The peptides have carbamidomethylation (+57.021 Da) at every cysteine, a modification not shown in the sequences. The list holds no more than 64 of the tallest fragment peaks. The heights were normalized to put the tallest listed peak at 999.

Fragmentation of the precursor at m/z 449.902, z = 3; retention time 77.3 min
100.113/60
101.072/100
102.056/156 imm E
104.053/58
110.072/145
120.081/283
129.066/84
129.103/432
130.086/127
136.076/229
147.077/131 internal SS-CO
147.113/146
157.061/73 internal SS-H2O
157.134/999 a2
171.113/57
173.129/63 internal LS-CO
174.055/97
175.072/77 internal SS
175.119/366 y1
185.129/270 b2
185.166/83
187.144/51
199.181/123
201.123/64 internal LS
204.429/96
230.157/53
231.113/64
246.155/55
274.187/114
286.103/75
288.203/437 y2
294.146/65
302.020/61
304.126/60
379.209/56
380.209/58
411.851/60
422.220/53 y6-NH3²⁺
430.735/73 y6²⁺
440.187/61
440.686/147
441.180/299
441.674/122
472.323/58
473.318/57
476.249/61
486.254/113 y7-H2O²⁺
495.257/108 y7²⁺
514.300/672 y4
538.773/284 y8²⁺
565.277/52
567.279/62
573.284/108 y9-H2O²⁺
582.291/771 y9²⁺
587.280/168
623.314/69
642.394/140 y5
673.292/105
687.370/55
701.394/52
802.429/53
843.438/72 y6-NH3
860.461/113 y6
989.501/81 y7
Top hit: ALSSEW(diox)KPEIR
Match confidence: 90%
Theoretical neutral mass: 1346.6830 Da | Matched intensity: 55% | Bonds covered: 8 of 10 | Source protein: Neural cell adhesion molecule 1 (NCAM1, P13591) | Protein positions: 651-661 | Species: Homo sapiens

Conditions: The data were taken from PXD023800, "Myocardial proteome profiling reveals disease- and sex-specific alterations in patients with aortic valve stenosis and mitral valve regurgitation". Origin (species): Homo sapiens. Sample conditions: run type: pooled QC; method: Q Exactive HF-X, label-free data-dependent acquisition, unfractionated. Proteolysis was carried out with trypsin. Fragmentation: HCD.